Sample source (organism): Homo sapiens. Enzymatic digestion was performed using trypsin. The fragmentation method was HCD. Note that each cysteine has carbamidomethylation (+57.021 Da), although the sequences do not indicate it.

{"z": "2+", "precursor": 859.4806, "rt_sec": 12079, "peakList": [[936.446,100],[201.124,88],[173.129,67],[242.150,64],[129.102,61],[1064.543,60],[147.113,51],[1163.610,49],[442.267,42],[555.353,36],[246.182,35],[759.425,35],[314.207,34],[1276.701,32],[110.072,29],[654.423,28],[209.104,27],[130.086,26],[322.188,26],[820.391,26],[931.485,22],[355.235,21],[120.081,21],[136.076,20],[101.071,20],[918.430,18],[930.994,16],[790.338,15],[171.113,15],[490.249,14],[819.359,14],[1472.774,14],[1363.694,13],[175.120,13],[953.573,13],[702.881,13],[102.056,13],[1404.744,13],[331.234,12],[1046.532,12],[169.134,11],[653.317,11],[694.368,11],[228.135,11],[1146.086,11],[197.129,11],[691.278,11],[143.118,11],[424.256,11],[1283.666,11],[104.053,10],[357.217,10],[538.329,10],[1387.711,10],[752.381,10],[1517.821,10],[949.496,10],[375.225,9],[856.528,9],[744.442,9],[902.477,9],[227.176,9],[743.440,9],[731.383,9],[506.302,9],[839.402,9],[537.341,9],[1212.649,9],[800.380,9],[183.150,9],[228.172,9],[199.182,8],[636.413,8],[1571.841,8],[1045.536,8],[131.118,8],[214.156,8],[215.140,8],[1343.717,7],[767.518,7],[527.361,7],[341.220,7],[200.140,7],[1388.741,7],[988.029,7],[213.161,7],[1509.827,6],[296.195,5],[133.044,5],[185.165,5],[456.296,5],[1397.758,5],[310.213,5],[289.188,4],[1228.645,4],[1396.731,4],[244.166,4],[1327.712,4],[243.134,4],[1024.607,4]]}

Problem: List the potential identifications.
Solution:
1. SILQLVKPWYDEVK, high

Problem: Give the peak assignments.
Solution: 101.071 (imm(Q)); 102.056 (imm(E)); 129.102 (y1-H2O); 130.086 (y1-NH3); 136.076 (imm(Y)); 147.113 (y1); 173.129 (a2); 185.165 (internal LV-CO); 199.182 (internal IL-CO); 201.124 (b2); 213.161 (internal LV); 214.156 (internal LQ-CO); 227.176 (internal IL); 228.172 (y2-H2O); 242.150 (internal LQ); 246.182 (y2); 296.195 (b3-H2O); 314.207 (b3); 341.220 (internal QLV); 355.235 (internal ILQ); 357.217 (y3-H2O); 375.225 (y3); 424.256 (b4-H2O); 442.267 (b4); 490.249 (y4); 537.341 (b5-H2O); 538.329 (b5-NH3); 555.353 (b5); 636.413 (b6-H2O); 653.317 (y5); 654.423 (b6); 691.278 (internal PWYDE); 694.368 (y11-NH3^2); 702.881 (y11^2); 759.425 (y12^2); 790.338 (internal PWYDEV); 839.402 (y6); 918.430 (y7-H2O); 936.446 (y7); 1046.532 (y8-H2O); 1064.543 (y8); 1163.610 (y9); 1276.701 (y10); 1343.717 (b11); 1387.711 (y11-NH3); 1404.744 (y11); 1472.774 (b12); 1517.821 (y12); 1571.841 (b13)

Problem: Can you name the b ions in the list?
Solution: b2, b3, b4, b5, b6, b11, b12 and b13.

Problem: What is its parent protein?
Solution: Peptidase inhibitor 15 (PI15, O43692), residues 134 to 147.

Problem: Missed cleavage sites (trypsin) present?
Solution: None were missed.

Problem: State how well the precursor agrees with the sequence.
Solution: Error +0.9 ppm vs. calculated m/z 859.4798.